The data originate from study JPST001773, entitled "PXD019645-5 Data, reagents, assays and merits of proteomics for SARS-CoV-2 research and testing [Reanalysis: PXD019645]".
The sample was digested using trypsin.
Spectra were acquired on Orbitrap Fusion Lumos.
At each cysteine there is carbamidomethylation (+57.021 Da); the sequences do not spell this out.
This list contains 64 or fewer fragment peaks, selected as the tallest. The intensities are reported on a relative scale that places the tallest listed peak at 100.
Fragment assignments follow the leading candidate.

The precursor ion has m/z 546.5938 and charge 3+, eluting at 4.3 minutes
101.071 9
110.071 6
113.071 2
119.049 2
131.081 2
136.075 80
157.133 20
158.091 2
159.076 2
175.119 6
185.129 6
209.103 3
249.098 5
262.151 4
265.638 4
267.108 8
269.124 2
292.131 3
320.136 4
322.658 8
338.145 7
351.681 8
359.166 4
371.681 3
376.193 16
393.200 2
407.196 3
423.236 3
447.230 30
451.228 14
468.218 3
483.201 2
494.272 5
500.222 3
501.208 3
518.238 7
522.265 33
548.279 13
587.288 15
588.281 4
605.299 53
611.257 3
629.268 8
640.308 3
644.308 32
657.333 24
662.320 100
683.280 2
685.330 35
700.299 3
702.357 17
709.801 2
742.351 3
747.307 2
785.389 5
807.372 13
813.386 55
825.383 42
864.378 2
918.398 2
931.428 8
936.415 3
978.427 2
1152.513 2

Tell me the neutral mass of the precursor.
The m/z less the proton mass (1.00728), all multiplied by 3, is 1636.760 Da.

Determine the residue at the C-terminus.
R, that is, arginine.

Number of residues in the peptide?
Peptide length = 15 residues.

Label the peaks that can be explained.
m/z 175.119: y1 +R
m/z 262.151: y2 +S
m/z 376.193: y3 +N
m/z 447.230: y4 +A
m/z 548.279: y5 +T
m/z 605.299: y6 +G
m/z 662.320: y7 +G
m/z 825.383: y8 +Y
m/z 185.129: b2 +AI
m/z 451.228: b4 +EH
m/z 522.265: b5 +A
m/z 685.330: b6 +Y
m/z 813.386: b7 +Q
m/z 407.196: b7++
m/z 158.091: y1-NH3
m/z 359.166: y3-NH3
m/z 265.638: y5-H2O++
m/z 587.288: y6-H2O
m/z 644.308: y7-H2O
m/z 322.658: y7-H2O++
m/z 807.372: y8-H2O
m/z 936.415: y9-NH3
m/z 468.218: y9-H2O++
m/z 157.133: a2
m/z 423.236: a4
m/z 494.272: a5
m/z 657.333: a6
m/z 785.389: a7
m/z 131.081: internal GT-CO
m/z 159.076: internal GT
m/z 209.103: internal HA
m/z 249.098: internal EH-H2O
m/z 267.108: internal EH
m/z 292.131: internal YQ
m/z 320.136: internal EHA-H2O
m/z 338.145: internal EHA
m/z 500.222: internal HAYQ
m/z 501.208: internal EHAY
m/z 101.071: imm. Q
m/z 110.071: imm. H
m/z 136.075: imm. Y

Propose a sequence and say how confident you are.
AIEHAYQYGGTANSR
Estimated confidence: 99%
Could also be: n/a

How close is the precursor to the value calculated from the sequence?
Using the theoretical m/z of 546.5937, one obtains an error of +0.1 ppm.

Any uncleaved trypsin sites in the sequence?
There are none.

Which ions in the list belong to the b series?
b2, b4, b5, b6 and b7.

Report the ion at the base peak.
The identity of the m/z 662.320 peak is y7: the last 7 residues (GGTANSR), charge 1+.